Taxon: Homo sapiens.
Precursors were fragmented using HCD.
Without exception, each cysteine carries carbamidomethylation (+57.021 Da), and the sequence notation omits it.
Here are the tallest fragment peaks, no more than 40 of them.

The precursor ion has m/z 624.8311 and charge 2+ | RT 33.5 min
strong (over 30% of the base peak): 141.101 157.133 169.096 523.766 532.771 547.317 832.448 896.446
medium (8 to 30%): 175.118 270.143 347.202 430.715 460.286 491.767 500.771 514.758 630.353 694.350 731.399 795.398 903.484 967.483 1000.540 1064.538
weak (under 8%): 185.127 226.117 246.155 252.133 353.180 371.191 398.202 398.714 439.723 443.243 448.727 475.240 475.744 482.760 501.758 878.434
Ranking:
1. AIPATTM[Oxidation]SLTAR: firm
Calculated mass: 1247.6544 Da
Precursor mass error: -5.4 ppm
Explained intensity: 90%
Bond coverage: 10 of 11
From protein: Transmembrane 4 L6 family member 20 (TM4SF20, Q53R12)
Protein positions: 62-73
Protein's organism: Homo sapiens
Ions assigned: internal PA-CO 141.101 | a2 157.133 | internal PA 169.096 | y1 175.118 | b2 185.127 | y2 246.155 | internal PAT-H2O 252.133 | internal PAT 270.143 | y3 347.202 | internal PATT 371.191 | y7 2+ 398.202 | y8-H2O 2+ 439.723 | y8 2+ 448.727 | y4 460.286 | y9-H2O 2+ 475.240 | y9-H2O 2+ isotope 475.744 | y10-CH4SO 2+ 500.771 | y10-H2O 2+ 523.766 | y10 2+ 532.771 | y5 547.317 | y6-CH4SO 630.353 | y6 694.350 | y7-CH4SO 731.399 | y7 795.398 | y8-CH4SO 832.448 | y8-H2O 878.434 | y8 896.446 | y9-CH4SO 903.484 | y9 967.483 | y10-CH4SO 1000.540 | y10 1064.538